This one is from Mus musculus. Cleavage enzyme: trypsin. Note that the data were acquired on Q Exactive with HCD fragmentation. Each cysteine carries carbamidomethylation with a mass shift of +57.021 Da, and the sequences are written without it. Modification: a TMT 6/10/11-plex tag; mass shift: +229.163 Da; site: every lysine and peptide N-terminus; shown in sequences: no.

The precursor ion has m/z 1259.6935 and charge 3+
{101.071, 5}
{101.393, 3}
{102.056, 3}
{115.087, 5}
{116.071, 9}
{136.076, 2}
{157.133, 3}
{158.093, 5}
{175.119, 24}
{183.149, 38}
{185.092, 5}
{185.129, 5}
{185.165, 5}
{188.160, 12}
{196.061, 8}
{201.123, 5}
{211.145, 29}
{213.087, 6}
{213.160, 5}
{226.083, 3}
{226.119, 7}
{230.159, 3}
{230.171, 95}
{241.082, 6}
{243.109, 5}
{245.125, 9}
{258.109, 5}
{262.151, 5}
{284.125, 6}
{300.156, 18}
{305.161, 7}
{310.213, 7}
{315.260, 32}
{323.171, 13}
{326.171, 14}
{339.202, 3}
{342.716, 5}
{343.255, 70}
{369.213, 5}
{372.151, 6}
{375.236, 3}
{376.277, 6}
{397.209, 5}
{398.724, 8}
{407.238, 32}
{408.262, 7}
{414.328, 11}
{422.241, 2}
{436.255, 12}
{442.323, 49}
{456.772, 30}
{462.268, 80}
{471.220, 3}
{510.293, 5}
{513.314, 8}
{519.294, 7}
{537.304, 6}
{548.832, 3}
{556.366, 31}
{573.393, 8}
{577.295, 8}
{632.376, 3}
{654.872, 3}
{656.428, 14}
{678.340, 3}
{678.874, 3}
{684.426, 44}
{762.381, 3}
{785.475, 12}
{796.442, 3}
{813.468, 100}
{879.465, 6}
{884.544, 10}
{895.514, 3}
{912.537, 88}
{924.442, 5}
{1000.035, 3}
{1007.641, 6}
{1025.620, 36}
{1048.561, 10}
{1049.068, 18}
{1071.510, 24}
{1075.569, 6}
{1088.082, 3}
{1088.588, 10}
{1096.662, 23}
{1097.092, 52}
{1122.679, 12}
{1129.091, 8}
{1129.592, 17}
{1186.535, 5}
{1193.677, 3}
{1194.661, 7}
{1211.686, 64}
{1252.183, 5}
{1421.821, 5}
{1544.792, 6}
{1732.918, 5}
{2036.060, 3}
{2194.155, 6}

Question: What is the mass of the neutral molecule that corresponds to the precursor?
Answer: (m/z − 1.00728) × 3 = 3776.059 Da.

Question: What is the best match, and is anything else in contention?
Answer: LVNQEVLADPLVPPQLTIKDFYM[+15.9949]TDSISR (firm)

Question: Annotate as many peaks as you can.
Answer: y1+ at 175.119, y2+ at 262.151, y3+ at 375.236, y4+ at 462.268, y5+ at 577.295, y6+ at 678.340, y17++ at 1129.091, b1+ at 343.255, b2+ at 442.323, b3+ at 556.366, b4+ at 684.426, b5+ at 813.468, b6+ at 912.537, b7+ at 1025.620, b8+ at 1096.662, b9+ at 1211.686, b11+ at 1421.821, y1-NH3+ at 158.093, y2-NH3+ at 245.125, y8-CH4SO+ at 924.442, y9-CH4SO+ at 1071.510, y10-CH4SO+ at 1186.535, y17-CH4SO++ at 1097.092, b5-NH3+ at 796.442, b6-NH3+ at 895.514, b9-H2O+ at 1193.677, b9-NH3+ at 1194.661, a1+ at 315.260, a2+ at 414.328, a4+ at 656.428, a5+ at 785.475, a6+ at 884.544, int(LA-CO) at 157.133, int(PL-CO) at 183.149, int(DP-CO) at 185.092, int(LA) at 185.129, int(VL-CO) at 185.165, int(SI) at 201.123, int(PL) at 211.145, int(DP) at 213.087, int(VL) at 213.160, int(PQ) at 226.119, int(NQ) at 243.109, int(QE) at 258.109, int(ADP) at 284.125, int(LAD) at 300.156, int(PLV) at 310.213, int(PPQ) at 323.171, int(DPL) at 326.171, int(PQL) at 339.202, int(NQE) at 372.151, int(LADP) at 397.209, int(VPPQ) at 422.241, int(PPQL) at 436.255, int(VNQE) at 471.220, int(PPQLT) at 537.304, int(PLVPPQ) at 632.376, imm Q at 101.071, imm E at 102.056, imm Y at 136.076, intact tag at 230.171, y17++ iso1 at 1129.592

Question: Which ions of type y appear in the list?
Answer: y1, y2, y3, y4, y5, y6 and y17.

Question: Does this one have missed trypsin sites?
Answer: The number of missed sites is 1: after K19.

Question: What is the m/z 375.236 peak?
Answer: The ion y3+ gives the peak at m/z 375.236; it corresponds to the last 3 residues (ISR), charge 1+.

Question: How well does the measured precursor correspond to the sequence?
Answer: With a calculated m/z of 1259.6898, the error comes to +2.9 ppm.